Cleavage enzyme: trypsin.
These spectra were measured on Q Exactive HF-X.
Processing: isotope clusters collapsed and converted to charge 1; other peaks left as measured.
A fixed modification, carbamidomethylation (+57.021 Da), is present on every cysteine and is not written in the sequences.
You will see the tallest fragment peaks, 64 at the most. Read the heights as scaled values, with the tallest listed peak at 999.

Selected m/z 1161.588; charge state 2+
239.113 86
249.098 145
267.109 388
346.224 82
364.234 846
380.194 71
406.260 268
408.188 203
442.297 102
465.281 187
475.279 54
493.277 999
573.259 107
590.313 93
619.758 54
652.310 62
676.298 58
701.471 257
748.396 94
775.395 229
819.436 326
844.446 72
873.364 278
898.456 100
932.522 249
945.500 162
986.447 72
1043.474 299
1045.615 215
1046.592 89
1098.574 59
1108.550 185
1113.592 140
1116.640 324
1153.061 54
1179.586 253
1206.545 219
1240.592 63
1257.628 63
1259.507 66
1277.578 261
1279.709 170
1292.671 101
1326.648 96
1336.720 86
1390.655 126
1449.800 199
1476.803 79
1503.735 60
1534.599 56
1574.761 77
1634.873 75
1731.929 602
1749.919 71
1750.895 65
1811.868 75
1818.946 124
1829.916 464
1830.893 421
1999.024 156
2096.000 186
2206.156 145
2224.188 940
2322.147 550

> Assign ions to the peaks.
[(239.113, "internal-HE-CO"), (249.098, "internal-HE-H2O"), (267.109, "internal-HE"), (346.224, "b3-H2O"), (364.234, "b3"), (380.194, "internal-IHE"), (406.260, "y4"), (465.281, "a4"), (475.279, "y5-H3PO4"), (493.277, "b4"), (573.259, "y5"), (590.313, "y6-H3PO4"), (748.396, "b7"), (775.395, "y8-H3PO4"), (819.436, "b8"), (873.364, "y8"), (932.522, "b9"), (945.500, "y10-H3PO4"), (986.447, "y9"), (1043.474, "y10"), (1045.615, "b10"), (1108.550, "y11-H3PO4"), (1116.640, "b11"), (1153.061, "precursor-NH3^2"), (1179.586, "y12-H3PO4"), (1206.545, "y11"), (1277.578, "y12"), (1279.709, "b12"), (1292.671, "y13-H3PO4"), (1336.720, "b13"), (1390.655, "y13"), (1449.800, "b14"), (1476.803, "y15-H3PO4"), (1503.735, "y14"), (1574.761, "y15"), (1634.873, "b16"), (1731.929, "b17-H2O"), (1749.919, "b17"), (1811.868, "y18-H2O"), (1818.946, "b18-H3PO4"), (1829.916, "y18"), (2096.000, "y20")]

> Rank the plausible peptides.
LIHEPSAALLAYGIGQDS[Phospho]PTGK[Label:2H(4)] - 99%

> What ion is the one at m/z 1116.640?
m/z 1116.640 is due to b11, that is, the first 11 residues (LIHEPSAALLA), charge 1+.

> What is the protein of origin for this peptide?
Heat shock 70 kDa protein 14 (HSPA14, Q0VDF9), residues 169 to 190.

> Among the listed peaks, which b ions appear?
b3, b4, b7, b8, b9, b10, b11, b12, b13, b14, b16 and b17.